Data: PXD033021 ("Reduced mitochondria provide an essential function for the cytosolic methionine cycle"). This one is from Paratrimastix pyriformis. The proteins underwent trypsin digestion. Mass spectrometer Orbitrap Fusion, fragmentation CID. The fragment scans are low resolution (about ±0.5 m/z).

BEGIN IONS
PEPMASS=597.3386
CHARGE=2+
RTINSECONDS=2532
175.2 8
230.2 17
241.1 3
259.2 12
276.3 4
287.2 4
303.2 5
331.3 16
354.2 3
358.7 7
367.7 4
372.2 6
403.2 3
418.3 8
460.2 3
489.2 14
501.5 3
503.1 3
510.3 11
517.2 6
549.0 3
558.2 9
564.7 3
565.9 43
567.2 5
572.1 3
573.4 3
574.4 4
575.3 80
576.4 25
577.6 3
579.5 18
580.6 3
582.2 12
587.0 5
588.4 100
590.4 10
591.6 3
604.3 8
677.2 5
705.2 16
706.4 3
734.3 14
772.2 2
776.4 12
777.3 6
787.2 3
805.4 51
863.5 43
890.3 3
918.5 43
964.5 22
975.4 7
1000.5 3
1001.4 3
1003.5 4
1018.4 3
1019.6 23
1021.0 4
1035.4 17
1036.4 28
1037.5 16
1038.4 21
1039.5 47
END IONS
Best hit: (tmt)-TSATSGALTR
Match confidence: high
Mods: a TMT 6/10/11-plex tag on the N-terminus
Molecular formula: C46[13C]4H89N14[15N]O18
Calculated mass: 1192.6615 Da
Matched intensity: 48%
Bonds covered: 9 of 9
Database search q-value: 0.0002
From protein: Peptidase S1 (PAPYR_9664, A0ABQ8U7R4)
Residues: 479-488
Observed mass: 1192.663 Da
Explained peaks: 588.4 [p-H2O++], 805.4 [b(7)], 863.5 [y(9)], 918.5 [b(8)], 1019.6 [b(9)], 705.2 [y(7)], 331.3 [b(1)], 489.2 [b(3)], 734.3 [b(6)], 776.4 [y(8)], 259.2 [y(5)++ or y(2)-NH3], 590.4 [b(4)], 604.3 [y(6)], 175.2 [y(1)], 418.3 [b(2)], 777.3 [y(8) 13C], 517.2 [y(5)], 372.2 [y(3)-NH3], 303.2 [a(1)], 677.2 [b(5)], 276.3 [y(2)], 1001.4 [b(9)-H2O], 787.2 [b(7)-H2O], 460.2 [y(4)]